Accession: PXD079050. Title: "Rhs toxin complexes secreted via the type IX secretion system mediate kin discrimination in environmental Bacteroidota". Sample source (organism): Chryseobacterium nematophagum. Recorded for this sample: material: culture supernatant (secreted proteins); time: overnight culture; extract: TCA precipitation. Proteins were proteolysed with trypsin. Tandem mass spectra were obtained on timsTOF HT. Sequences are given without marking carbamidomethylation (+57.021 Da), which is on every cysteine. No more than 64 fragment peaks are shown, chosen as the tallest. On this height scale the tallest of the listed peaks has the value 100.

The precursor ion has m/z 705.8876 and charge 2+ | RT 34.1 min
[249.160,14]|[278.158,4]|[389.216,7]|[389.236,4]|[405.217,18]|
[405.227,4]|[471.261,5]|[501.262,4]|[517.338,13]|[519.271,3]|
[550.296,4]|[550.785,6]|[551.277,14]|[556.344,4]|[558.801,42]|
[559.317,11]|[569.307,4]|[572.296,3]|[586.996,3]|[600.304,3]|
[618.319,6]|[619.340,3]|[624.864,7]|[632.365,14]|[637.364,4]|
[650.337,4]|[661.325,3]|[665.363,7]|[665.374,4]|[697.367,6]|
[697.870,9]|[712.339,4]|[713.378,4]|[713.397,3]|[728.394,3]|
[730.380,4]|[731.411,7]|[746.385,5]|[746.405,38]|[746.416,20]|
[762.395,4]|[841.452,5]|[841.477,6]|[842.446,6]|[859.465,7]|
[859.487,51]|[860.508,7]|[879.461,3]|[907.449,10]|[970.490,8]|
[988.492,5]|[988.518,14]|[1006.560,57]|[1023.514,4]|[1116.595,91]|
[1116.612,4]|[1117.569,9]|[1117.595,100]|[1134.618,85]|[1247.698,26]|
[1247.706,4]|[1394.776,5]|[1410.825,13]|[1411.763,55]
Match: YIQFINDKIEK (confidence 0.98)
Mods: none; Formula: C66H103N15O19; Precursor error: +3.7 ppm; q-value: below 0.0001; Stretches of unproven order: I9-K11
Peak labels: 1117.595 = b9-H2O | 1134.618 = y9 | 1006.560 = y8 | 859.487 = y7 | 558.801 = y9-H2O 2+ | 746.405 = y6 | 1247.698 = y10 | 405.217 = b3 | 249.160 = a2 | 632.365 = y5 | 517.338 = y4 | 559.317 = b9-H2O 2+ | 697.870 = p-NH3 2+ 13C | 389.216 = int. IQF | 665.363 = b5 | 841.477 = y7-H2O | 842.446 = y7-NH3 | 697.367 = p-NH3 2+ | 471.261 = int. INDK | 389.236 = y3 | 762.395 = b6-NH3 | 1116.612 = y9-H2O | 728.394 = y6-H2O